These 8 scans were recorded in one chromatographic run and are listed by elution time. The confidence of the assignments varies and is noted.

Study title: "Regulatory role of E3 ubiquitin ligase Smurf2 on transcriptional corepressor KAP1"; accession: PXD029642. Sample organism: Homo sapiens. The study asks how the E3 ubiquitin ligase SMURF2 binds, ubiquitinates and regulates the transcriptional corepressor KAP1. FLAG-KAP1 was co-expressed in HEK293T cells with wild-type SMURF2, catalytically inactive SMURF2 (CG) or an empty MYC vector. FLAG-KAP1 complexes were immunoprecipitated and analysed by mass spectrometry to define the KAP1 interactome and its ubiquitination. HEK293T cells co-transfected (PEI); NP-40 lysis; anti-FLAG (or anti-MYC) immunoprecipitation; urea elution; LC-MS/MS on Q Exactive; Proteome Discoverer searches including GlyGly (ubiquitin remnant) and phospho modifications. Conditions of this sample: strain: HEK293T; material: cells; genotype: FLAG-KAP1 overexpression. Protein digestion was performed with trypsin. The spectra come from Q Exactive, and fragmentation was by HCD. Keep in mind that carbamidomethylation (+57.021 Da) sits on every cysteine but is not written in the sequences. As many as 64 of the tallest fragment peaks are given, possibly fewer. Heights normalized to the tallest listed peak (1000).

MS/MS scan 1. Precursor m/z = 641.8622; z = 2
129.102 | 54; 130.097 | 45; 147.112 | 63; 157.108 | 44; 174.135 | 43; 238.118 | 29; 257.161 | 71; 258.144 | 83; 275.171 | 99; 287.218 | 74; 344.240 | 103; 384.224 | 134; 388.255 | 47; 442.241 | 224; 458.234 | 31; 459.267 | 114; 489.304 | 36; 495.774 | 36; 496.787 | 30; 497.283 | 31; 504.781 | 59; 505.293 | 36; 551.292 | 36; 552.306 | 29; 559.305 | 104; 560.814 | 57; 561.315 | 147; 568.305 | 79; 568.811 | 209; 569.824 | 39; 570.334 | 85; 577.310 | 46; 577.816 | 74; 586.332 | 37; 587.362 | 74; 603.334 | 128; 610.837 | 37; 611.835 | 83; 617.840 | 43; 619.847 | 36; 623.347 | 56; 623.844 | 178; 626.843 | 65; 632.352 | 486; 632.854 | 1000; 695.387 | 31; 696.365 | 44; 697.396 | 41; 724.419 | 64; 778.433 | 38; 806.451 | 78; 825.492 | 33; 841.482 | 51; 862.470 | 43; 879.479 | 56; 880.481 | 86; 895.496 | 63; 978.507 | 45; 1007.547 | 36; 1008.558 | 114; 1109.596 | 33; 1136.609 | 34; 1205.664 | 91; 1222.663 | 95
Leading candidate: RLGDKH(+15.99)ATLQK
Assignment confidence: 0.45
Assigned peaks: y1-H2O 129.102; y1 147.112; y2-H2O 257.161; y2-NH3 258.144; y2 275.171; y3 388.255; b4 442.241; y4 489.304; b9-H2O 2+ 495.774; b9 2+ 504.781; b10 2+ 568.811; b5 570.334; prec-H2O 2+ 632.854; y6-H2O 695.387; y6-NH3 696.365; y7 841.482; b9 1008.558; y10-NH3 1109.596; b10 1136.609

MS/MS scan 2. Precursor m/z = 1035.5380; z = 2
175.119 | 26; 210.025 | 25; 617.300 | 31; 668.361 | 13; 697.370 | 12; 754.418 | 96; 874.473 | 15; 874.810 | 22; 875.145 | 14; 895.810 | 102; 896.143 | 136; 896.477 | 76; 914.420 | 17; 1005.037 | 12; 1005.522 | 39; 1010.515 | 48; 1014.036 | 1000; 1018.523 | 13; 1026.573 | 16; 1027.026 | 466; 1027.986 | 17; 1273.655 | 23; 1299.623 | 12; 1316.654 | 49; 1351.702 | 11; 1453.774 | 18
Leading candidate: GRVLVNDAQK(+43.01)VTEGQQER
Assignment confidence: 0.35
Assigned peaks: y1 175.119; y5 617.300; b7 754.418; prec-NH3 2+ 1027.026; y11-NH3 1299.623; y11 1316.654; b13 1453.774

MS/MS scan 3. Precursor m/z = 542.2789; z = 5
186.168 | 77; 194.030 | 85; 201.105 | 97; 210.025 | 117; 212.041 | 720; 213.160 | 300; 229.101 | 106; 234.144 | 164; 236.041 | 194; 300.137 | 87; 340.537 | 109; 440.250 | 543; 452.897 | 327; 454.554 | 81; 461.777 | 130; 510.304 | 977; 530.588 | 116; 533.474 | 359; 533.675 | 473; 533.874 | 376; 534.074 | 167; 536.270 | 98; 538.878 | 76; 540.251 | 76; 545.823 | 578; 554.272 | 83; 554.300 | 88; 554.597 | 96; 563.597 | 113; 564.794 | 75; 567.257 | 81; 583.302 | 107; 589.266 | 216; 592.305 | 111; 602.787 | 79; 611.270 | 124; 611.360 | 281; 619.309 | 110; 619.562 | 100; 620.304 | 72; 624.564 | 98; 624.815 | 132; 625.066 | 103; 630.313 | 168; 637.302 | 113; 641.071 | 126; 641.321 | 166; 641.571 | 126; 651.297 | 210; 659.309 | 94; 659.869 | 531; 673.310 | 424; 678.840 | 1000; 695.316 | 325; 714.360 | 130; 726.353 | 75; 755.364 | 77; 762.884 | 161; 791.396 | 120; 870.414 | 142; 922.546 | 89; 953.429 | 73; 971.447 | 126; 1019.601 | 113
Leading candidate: unidentified

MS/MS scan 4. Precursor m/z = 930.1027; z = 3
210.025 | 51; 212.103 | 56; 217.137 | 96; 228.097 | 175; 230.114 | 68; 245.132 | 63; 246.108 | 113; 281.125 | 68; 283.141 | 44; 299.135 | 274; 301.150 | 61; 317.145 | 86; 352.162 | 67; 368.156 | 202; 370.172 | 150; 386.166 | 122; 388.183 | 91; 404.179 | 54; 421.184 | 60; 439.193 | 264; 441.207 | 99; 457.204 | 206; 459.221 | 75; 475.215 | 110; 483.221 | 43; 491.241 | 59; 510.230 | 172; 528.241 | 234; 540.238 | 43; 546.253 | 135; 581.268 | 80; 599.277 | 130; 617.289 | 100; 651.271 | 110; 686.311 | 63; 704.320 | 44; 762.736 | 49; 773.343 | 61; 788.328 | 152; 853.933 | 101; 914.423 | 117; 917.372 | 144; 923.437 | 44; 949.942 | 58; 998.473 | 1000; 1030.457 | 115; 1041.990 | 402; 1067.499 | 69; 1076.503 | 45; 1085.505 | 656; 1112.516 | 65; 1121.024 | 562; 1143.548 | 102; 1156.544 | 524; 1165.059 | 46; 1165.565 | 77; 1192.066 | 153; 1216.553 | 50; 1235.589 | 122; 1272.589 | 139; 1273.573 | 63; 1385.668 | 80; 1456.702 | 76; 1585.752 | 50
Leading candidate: unassigned

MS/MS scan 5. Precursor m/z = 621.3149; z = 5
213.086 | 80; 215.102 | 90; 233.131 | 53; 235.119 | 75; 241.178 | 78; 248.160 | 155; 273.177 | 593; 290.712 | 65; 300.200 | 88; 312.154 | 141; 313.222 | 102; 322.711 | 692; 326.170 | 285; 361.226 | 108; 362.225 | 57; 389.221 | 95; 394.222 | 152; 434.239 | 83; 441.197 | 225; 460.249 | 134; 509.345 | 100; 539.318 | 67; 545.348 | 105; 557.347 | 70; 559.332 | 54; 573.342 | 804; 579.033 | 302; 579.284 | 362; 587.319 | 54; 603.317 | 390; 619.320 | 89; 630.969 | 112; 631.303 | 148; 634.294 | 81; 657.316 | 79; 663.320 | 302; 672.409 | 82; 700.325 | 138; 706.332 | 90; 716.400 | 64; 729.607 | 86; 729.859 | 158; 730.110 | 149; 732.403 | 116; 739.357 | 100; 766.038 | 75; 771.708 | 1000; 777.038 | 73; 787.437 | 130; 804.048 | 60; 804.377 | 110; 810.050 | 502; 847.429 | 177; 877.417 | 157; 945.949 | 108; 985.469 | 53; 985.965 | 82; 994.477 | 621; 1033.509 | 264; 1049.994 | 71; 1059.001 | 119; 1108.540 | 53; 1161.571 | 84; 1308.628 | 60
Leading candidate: ALKM(+15.99)IVDPVEPHGEMKFQWDLNAWTK picked at isotope +3
Assignment confidence: 0.99
PTMs: oxidation on M4
Bonds covered: 17 of 25
From protein: Transcription intermediary factor 1-beta (TRIM28, Q13263)
Protein positions: 375-400
Assigned peaks: internal DP 213.086; internal VD 215.102; internal PH 235.119; y2 248.160; internal VDP 312.154; b3 313.222; internal PVE 326.170; internal LKM(+15.99) 389.221; b7 2+ 394.222; y3 434.239; internal DPVE 441.197; b5-CH4SO 509.345; a5 545.348; b5 573.342; y5 619.320; y15 3+ 630.969; y15 3+ M+1 631.303; y16 3+ 663.320; b6 672.409; y17 3+ 706.332; y6 732.403; y18 3+ 739.357; y19 3+ 771.708; b7 787.437; y20 3+ 810.050; y7 847.429; y14 2+ 877.417; y15 2+ 945.949; y16-H2O 2+ 985.469; y16-NH3 2+ 985.965; y16 2+ 994.477; y8 1033.509; y17-H2O 2+ 1049.994; y17 2+ 1059.001; y18 2+ 1108.540; y9 1161.571; y10 1308.628

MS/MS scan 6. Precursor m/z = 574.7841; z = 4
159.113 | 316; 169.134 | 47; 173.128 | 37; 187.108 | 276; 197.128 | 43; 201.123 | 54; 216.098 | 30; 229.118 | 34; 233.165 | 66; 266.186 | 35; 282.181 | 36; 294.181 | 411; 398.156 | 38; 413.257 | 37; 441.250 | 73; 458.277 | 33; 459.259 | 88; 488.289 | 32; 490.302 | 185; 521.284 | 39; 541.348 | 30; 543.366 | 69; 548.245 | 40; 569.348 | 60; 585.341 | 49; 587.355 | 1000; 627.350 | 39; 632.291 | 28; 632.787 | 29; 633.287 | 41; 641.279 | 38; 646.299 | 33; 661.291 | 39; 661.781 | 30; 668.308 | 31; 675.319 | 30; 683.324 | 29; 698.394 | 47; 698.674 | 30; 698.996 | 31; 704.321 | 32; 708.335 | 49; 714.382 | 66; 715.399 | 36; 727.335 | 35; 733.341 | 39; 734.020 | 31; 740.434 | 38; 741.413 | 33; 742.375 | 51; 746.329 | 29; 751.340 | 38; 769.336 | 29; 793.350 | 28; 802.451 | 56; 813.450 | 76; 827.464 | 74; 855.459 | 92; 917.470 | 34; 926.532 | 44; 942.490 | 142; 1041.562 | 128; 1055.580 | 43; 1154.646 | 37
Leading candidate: not identified

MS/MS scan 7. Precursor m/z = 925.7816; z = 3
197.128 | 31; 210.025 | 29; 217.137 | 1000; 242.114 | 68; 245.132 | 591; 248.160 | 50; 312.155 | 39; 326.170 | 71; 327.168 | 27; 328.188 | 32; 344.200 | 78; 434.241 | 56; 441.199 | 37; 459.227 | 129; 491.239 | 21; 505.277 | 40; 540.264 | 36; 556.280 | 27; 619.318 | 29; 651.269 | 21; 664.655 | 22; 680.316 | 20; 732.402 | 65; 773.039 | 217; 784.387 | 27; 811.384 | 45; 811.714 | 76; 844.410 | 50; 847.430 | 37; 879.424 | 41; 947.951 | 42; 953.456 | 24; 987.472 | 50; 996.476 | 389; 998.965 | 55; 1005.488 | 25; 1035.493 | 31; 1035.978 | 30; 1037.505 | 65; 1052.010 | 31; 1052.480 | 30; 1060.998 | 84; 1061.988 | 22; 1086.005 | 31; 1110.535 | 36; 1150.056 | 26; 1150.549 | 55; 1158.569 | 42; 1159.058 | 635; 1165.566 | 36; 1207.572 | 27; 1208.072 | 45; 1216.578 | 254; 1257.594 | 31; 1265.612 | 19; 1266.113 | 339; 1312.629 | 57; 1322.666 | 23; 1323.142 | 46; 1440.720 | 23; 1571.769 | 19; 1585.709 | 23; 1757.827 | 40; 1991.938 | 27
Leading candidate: MIVDPVEPHGEMKFQW(+3.99)DLNAWTK
Assignment confidence: 0.90
PTMs: oxidation to kynurenine on W16
Bonds covered: 19 of 22
From protein: Transcription intermediary factor 1-beta (TRIM28, Q13263)
Protein positions: 378-400
Assigned peaks: internal PV 197.128; a2 217.137; b2 245.132; y2 248.160; internal VDP 312.155; internal PVE 326.170; internal IVD 328.188; b3 344.200; y3 434.241; internal DPVE 441.199; b4 459.227; y4 505.277; b5 556.280; y5 619.318; internal PHGEMK 680.316; y6 732.402; b7 784.387; y20 3+ 811.384; y20 3+ M+1 811.714; y21 3+ 844.410; y7 847.430; y14 2+ 879.424; y15 2+ 947.951; y16-H2O 2+ 987.472; y16 2+ 996.476; y8 1037.505; y17-NH3 2+ 1052.480; y17 2+ 1060.998; y18 2+ 1110.535; y19-H2O 2+ 1150.056; y19-NH3 2+ 1150.549; y19 2+ 1159.058; y9 1165.566; y20-H2O 2+ 1207.572; y20-NH3 2+ 1208.072; y20 2+ 1216.578; y21-NH3 2+ 1257.594; y21 2+ 1266.113; y10 1312.629; y11 1440.720; y12 1571.769; y14 1757.827; y16 1991.938

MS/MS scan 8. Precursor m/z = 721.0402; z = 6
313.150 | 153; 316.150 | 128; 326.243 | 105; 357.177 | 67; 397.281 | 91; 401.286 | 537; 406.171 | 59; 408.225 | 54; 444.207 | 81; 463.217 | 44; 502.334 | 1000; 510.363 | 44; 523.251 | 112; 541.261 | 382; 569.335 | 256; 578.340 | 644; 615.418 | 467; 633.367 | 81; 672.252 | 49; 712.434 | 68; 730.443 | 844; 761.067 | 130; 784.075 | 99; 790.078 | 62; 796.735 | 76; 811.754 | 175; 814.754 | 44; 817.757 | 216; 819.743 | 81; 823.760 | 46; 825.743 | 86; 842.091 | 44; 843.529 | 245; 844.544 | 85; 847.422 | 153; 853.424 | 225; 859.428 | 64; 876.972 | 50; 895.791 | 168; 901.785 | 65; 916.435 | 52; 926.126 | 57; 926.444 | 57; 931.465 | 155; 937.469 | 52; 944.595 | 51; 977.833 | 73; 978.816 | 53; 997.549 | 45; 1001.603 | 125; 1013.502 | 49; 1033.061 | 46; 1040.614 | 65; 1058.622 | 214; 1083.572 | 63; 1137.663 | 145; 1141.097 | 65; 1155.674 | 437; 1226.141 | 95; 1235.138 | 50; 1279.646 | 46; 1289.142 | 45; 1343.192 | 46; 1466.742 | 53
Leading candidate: VLLALFCHEPCRPLH(+15.99)QLATDSTFSLDQPGGTLDLTLIR
Assignment confidence: 0.20
Competing matches: VLLALFCHEP(+15.99)CRPLHQLATDSTFSLDQPGGTLDLTLIR 0.05; VLLALFCHEPCRP(+15.99)LHQLATDSTFSLDQPGGTLDLTLIR 0.05
The peaks do not settle the modification site.
Assigned peaks (best match): internal PGGT 313.150; internal SLD 316.150; b3 326.243; internal LDQ 357.177; b4 397.281; y3 401.286; internal SLDQ 444.207; internal FSLD 463.217; y4 502.334; b5 510.363; internal PGGTLD 541.261; y11-H2O 2+ 569.335; y11 2+ 578.340; y5 615.418; y12-H2O 2+ 633.367; y6-H2O 712.434; y6 730.443; b20 3+ 796.735; b21 3+ 825.743; y7 843.529; b22 3+ 859.428; b24 3+ 937.469; y9 1001.603; b26 3+ 1013.502; y10-H2O 1040.614; y10 1058.622; b9 1083.572; y11-H2O 1137.663; y11 1155.674; b22-H2O 2+ 1279.646